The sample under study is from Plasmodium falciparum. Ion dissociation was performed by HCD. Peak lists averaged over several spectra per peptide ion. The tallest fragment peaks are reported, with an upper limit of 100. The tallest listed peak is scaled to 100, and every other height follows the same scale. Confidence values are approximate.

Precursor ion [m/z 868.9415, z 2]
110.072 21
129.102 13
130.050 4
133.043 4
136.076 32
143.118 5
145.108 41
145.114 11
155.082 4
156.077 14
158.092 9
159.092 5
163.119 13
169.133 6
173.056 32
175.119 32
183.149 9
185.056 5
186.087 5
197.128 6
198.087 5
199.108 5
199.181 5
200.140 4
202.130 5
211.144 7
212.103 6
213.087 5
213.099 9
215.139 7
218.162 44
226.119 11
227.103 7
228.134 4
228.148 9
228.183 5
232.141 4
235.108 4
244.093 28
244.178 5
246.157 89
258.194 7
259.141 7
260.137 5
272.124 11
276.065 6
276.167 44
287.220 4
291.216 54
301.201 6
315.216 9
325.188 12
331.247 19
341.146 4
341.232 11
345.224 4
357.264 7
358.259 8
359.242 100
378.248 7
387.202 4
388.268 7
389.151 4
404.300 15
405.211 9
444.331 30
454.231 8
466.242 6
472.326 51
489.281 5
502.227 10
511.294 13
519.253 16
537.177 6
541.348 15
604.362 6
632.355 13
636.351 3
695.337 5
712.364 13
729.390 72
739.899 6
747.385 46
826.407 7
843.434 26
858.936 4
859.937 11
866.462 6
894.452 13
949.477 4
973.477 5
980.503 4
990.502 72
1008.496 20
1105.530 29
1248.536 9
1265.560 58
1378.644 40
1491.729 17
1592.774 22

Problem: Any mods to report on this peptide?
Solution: The answer is yes: an iTRAQ 4-plex tag on the N-terminus and carbamidomethylation on C4.

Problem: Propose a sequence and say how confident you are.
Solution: [iTRAQ4plex]-TIIC[Carbamidomethyl]DFNPLNETR 99%

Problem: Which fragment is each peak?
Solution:
ion	m/z
C(cam) immonium	133.043
whole tag	145.108
y1-NH3	158.092
y1	175.119
int(PL-CO)	183.149
int(LN-CO)	200.140
int(PL)	211.144
int(NP)	212.103
a1	218.162
int(LN)	228.134
int(NE)	244.093
b1	246.157
y2-NH3	259.141
int(C[Carbamidomethyl]D)	276.065
y2	276.167
int(NPL)	325.188
a2	331.247
b2-H2O	341.232
b2	359.242
y3-H2O	387.202
int(IC[Carbamidomethyl]D)	389.151
y3	405.211
a3	444.331
int(PLNE)	454.231
b3	472.326
y4-NH3	502.227
y4	519.253
int(C[Carbamidomethyl]DFN)	537.177
a4	604.362
b4	632.355
y6-NH3	712.364
y6	729.390
b5	747.385
y7-NH3	826.407
y7	843.434
p-H2O^2	859.937
a6	866.462
b6	894.452
y8-NH3	973.477
a7	980.503
y8	990.502
b7	1008.496
y10-NH3	1248.536
y10	1265.560
y11	1378.644
y12	1491.729